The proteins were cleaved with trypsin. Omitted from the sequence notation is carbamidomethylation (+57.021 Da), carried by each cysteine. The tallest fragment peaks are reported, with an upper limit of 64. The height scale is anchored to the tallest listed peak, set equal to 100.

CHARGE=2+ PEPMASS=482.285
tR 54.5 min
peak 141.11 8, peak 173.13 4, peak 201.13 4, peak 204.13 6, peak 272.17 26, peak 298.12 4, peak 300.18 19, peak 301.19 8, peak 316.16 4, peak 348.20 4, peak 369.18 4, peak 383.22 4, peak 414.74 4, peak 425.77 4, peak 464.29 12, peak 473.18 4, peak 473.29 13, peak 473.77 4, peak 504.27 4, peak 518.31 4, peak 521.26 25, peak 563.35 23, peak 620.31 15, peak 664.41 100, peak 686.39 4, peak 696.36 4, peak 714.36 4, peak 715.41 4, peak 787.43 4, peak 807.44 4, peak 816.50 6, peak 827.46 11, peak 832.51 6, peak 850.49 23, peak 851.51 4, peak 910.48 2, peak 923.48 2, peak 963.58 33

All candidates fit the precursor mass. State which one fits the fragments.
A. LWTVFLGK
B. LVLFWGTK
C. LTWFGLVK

(A)

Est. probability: 99%
Interpreted peaks:
* 664.41 = y6
* 963.58 = p
* 272.17 = a2
* 563.35 = y5
* 850.49 = y7
* 300.18 = b2
* 473.29 = p-H2O(2+)
* 464.29 = y4
* 204.13 = y2
* 201.13 = TV internal
* 383.22 = b3-H2O
* 473.77 = p-NH3(2+)